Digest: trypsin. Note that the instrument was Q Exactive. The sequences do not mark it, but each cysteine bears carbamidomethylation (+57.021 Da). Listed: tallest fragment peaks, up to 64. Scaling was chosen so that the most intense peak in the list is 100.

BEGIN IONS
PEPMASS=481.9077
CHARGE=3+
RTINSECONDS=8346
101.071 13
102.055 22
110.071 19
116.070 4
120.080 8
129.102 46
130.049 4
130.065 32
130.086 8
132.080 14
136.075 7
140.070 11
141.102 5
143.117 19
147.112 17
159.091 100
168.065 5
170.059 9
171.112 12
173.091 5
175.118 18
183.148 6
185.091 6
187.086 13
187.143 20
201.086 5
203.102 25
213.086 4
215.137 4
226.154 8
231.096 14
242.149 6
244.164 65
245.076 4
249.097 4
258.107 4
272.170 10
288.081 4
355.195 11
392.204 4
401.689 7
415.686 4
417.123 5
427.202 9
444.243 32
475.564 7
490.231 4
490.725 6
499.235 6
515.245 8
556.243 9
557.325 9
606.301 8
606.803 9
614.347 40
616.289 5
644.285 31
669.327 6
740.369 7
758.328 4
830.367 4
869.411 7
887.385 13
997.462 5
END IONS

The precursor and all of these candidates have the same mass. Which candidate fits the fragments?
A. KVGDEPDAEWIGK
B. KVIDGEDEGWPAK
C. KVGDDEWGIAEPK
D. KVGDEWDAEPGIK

The answer is C. Matching the b and y ions to the spectrum gives 1 for A, 2 for B, 10 for C and 4 for D.

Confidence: 99%
Fragment annotation: E immonium (102.055) | y1-18 (129.102) | y1-17 (130.086) | int GI-28 (143.117) | y1 (147.112) | W immonium (159.091) | int GI (171.112) | int AE-28 (173.091) | int AE (201.086) | y2-18 (226.154) | int GIA (242.149) | y2 (244.164) | int DE (245.076) | int GDD (288.081) | y3-18 (355.195) | y7-17^2+ (392.204) | b7^2+ (415.686) | int GDDE (417.123) | y4 (444.243) | b5 (515.245) | y5 (557.325) | y6 (614.347) | a6 (616.289) | b6 (644.285) | b7 (830.367) | b8 (887.385)